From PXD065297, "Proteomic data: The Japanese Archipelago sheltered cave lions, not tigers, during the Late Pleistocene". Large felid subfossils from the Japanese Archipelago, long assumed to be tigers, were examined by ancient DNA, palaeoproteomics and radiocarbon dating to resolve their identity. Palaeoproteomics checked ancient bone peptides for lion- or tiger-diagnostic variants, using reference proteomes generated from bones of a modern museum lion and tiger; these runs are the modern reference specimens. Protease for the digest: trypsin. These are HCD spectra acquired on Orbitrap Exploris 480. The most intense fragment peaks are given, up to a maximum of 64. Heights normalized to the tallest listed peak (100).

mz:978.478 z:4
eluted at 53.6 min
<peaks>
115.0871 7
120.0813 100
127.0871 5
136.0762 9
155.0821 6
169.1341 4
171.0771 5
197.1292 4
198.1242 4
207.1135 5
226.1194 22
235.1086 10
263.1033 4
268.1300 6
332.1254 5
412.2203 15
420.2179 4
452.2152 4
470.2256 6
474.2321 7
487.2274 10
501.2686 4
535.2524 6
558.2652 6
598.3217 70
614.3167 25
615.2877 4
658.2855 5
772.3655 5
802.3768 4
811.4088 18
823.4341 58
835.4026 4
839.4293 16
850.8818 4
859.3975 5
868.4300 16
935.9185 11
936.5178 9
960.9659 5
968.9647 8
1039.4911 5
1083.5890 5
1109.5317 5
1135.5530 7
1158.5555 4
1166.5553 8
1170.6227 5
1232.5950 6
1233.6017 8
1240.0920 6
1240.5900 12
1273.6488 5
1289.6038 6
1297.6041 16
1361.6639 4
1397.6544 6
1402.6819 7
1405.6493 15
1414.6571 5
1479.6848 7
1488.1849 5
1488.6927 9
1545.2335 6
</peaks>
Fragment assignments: 120.0813 = immonium F, 598.3217 = y5, 823.4341 = y7, 226.1194 = PQ internal, 811.4088 = b9, 1297.6041 = b29++, 868.4300 = b10, 412.2203 = y7++, 1405.6493 = b31-H2O++, 1240.5900 = b28++ M+1, 487.2274 = b5, 235.1086 = FS internal, 936.5178 = y8, 1488.6927 = b32++ M+1, 1166.5553 = b27++, 968.9647 = b22++, 1479.6848 = b32-NH3++, 1135.5530 = b13, 1402.6819 = b16, 1240.0920 = b28++, 268.1300 = GPP(+15.99) internal, 535.2524 = PP(+15.99)GPP(+15.99)G internal, 155.0821 = GP internal, 558.2652 = b6, 1414.6571 = b31++, 127.0871 = GP-CO internal, 1083.5890 = y9, 171.0771 = P(+15.99)G internal, 1170.6227 = y10, 207.1135 = FS-CO internal, 1488.1849 = b32++, 1109.5317 = b25++, 197.1292 = PV internal, 835.4026 = b19++, 501.2686 = y4, 198.1242 = PQ-CO internal, 615.2877 = b7, 169.1341 = PV-CO internal, 263.1033 = FD internal, 452.2152 = PPQE internal
Call: GRTGDAGPVGPP(+15.99)GPP(+15.99)GPP(+15.99)GPP(+15.99)GPPSGGFDFSFLPQPPQEK
Certainty: 0.65
Not ruled out: nothing close
Precursor neutral mass: 3909.883 Da